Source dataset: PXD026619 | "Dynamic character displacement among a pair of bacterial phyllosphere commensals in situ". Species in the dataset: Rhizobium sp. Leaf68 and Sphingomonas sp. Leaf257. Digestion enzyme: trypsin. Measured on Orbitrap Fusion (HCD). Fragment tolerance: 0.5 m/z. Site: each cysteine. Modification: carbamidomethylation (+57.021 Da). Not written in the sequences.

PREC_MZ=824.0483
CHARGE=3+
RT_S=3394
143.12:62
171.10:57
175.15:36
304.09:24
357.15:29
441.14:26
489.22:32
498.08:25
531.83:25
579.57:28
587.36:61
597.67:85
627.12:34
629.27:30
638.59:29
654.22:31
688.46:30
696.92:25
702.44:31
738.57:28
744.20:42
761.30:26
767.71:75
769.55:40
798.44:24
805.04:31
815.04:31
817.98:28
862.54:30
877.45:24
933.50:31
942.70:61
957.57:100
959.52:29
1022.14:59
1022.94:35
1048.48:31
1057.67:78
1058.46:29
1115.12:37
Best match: GLADAEAGRTHDLDDACDAIIDR
Confidence in the match: almost certain, 99%
Close rivals: none
Mods: only the fixed ones | Formula: C99H160N32O40S | Error: +1.6 ppm | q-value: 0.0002 | Residues whose order the peaks leave open: G1-L2, A7-D12, A19-D22
Ion assignments: a2 143.12, b2 171.10, y1 175.15, b4 357.15, y5 587.36, b12 2+ 597.67, y11 2+ or y17 3+ 638.59, b13 2+ 654.22, y6 702.44, y21 3+ 767.71, b15 2+ 769.55, b16 2+ 805.04, y7 862.54, y8 933.50, b18 2+ 942.70, y17 2+ 957.57, y18 2+ 1022.14, y9 1048.48, y19 2+ 1057.67, y20 2+ 1115.12